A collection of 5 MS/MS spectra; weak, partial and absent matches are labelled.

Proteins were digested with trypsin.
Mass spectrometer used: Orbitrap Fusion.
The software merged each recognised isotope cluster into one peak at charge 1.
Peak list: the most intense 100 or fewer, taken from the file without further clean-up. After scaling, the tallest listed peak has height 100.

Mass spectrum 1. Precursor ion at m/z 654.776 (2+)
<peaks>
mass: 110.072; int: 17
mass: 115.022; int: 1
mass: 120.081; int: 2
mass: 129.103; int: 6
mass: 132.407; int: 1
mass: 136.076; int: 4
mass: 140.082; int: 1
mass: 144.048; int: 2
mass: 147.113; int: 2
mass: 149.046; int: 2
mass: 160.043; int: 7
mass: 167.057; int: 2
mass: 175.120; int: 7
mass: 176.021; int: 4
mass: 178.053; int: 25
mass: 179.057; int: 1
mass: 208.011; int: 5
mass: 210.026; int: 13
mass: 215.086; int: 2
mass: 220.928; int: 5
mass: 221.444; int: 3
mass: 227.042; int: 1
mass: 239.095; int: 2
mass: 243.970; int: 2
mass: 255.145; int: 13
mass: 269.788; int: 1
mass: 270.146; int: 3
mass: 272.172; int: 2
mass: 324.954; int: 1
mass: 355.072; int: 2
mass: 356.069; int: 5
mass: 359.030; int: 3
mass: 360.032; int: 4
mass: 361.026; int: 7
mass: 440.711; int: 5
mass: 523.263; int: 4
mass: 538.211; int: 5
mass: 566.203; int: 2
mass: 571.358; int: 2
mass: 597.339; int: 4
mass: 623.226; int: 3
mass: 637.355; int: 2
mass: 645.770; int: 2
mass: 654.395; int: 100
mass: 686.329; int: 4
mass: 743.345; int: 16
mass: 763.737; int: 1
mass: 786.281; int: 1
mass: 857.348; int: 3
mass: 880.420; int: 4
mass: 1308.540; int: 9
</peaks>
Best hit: C(pyrocam)VADHGYAYNR
Estimated confidence: low
Peak identities:
110.072  imm(H)
136.076  imm(Y)
175.120  y1
215.086  a2
440.711  y7++
523.263  y4
538.211  a5
566.203  b5
623.226  b6
645.770  parent-H2O++
686.329  y5
743.345  y6
786.281  b7
880.420  y7
1308.540  parent

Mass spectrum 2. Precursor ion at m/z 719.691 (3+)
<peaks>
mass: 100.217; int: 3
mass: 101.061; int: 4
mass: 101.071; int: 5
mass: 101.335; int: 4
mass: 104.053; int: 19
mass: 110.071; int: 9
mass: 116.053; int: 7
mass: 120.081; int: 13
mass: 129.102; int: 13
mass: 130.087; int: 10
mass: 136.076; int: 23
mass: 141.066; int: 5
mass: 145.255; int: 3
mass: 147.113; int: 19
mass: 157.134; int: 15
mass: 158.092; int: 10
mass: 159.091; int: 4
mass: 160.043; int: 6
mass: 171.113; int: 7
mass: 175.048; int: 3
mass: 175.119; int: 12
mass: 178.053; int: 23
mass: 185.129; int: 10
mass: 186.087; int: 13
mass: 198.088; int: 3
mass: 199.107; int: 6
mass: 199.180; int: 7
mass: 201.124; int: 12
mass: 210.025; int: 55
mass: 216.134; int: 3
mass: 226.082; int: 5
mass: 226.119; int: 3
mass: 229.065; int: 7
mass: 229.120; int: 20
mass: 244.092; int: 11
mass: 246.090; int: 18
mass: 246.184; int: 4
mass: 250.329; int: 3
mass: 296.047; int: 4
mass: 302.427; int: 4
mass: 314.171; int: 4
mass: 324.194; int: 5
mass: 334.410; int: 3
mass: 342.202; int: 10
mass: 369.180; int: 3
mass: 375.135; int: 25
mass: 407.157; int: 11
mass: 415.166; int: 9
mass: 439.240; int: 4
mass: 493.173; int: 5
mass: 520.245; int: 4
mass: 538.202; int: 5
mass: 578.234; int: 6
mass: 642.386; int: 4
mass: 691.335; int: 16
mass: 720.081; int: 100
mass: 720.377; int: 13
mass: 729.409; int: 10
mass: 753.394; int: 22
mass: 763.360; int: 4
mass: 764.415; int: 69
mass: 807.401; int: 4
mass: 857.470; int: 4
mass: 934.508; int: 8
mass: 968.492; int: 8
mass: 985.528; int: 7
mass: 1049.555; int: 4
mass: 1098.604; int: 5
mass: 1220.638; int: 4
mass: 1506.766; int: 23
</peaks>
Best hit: MNEYLPTSTANGLPHNLQR at M+1
Estimated confidence: fairly high
Mods: none | Theoretical neutral mass: 2155.0480 Da
Peak identities:
101.071  imm(Q)
104.053  imm(M)
110.071  imm(H)
136.076  imm(Y)
158.092  y1-NH3
175.119  y1
229.065  b2-NH3
246.090  b2
375.135  b3
407.157  int. NEY
538.202  b4
753.394  y14++
764.415  y6
934.508  y8
1220.638  y11

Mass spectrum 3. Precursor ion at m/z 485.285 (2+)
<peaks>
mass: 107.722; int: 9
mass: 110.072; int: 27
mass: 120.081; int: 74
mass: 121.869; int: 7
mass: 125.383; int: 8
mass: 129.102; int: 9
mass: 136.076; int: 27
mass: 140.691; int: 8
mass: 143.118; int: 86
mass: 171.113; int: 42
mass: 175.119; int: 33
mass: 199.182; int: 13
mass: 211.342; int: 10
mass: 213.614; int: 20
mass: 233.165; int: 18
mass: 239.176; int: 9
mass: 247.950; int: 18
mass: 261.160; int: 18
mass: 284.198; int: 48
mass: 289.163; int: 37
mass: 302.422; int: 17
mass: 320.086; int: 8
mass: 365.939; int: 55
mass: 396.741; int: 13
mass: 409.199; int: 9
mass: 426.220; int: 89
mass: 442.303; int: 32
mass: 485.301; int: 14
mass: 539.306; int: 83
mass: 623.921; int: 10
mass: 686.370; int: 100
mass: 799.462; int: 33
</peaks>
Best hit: GLLFLHGGR
Estimated confidence: high
Mods: none | Theoretical neutral mass: 968.5556 Da
Peak identities:
110.072  imm(H)
120.081  imm(F)
143.118  a2
171.113  b2
175.119  y1
213.614  y4++
233.165  int. LF-CO
261.160  int. LF
284.198  b3
289.163  y3
409.199  y4-NH3
426.220  y4
539.306  y5
686.370  y6
799.462  y7

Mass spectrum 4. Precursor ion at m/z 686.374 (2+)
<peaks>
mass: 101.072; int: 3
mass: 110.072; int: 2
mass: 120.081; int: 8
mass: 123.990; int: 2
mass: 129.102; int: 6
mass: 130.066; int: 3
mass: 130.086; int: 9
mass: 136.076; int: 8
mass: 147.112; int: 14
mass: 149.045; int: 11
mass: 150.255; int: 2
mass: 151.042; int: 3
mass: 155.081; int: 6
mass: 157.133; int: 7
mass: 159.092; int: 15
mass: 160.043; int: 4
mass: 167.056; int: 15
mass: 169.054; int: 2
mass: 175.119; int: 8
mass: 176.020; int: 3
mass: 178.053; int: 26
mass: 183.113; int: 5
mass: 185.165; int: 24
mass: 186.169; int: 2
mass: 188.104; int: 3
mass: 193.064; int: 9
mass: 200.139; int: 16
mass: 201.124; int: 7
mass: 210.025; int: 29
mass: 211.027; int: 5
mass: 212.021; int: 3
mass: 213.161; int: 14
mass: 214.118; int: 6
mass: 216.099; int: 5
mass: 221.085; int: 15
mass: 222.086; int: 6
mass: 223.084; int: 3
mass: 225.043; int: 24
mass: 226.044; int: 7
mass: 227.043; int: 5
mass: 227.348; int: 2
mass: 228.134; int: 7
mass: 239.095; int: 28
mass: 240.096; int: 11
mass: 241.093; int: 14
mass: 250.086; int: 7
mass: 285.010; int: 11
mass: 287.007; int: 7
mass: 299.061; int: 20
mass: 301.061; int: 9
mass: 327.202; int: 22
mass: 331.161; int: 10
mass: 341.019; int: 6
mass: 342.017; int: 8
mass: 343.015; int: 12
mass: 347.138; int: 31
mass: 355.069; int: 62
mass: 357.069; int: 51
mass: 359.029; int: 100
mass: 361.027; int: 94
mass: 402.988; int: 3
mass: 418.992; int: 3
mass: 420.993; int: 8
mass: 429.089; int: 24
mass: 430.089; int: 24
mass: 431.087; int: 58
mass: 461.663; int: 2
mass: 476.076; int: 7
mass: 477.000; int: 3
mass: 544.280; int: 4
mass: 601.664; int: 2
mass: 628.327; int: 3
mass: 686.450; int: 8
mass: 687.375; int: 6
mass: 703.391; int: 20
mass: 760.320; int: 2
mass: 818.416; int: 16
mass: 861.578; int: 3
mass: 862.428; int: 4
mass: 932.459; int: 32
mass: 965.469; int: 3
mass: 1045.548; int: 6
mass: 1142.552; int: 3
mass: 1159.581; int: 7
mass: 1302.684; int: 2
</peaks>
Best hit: IVNLNN(deam)GALGMVR
Estimated confidence: medium
Peak identities:
175.119  y1
185.165  a2
186.169  a2 isotope
213.161  b2
327.202  b3
703.391  y7
818.416  y8
932.459  y9
1045.548  y10
1142.552  y11-NH3
1159.581  y11

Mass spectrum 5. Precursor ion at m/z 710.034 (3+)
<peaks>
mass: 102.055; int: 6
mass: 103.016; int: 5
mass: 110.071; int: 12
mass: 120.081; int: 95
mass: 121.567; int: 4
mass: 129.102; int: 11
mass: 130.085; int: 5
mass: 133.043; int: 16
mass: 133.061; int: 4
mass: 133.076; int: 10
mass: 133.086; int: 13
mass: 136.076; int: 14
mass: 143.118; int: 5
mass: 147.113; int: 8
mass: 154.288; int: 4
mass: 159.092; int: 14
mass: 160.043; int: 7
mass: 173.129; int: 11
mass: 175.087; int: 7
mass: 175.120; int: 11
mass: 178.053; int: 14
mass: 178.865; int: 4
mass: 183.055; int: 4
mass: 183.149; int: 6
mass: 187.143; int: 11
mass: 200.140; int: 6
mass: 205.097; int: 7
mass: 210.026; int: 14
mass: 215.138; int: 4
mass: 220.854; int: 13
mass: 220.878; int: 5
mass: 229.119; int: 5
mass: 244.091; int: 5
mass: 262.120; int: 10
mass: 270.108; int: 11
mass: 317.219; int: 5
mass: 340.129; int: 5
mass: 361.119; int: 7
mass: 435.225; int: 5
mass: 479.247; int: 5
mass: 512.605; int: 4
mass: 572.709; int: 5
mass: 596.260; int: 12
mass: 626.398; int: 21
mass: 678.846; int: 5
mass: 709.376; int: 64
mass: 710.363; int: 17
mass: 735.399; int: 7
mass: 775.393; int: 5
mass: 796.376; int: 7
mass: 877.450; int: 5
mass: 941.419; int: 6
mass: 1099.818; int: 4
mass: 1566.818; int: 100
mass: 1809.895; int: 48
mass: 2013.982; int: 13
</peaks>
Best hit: LGFGGEPLGGEESRDPVAALR at M+1
Estimated confidence: fairly high
Mods: none | Theoretical neutral mass: 2126.0756 Da
Peak identities:
102.055  imm(E)
120.081  imm(F)
143.118  a2
175.120  y1
205.097  int. GF
244.091  int. GGE
262.120  int. GFG
626.398  y6
678.846  y13++
735.399  y14++
775.393  y15-NH3++
1566.818  y15
1809.895  y18
2013.982  y20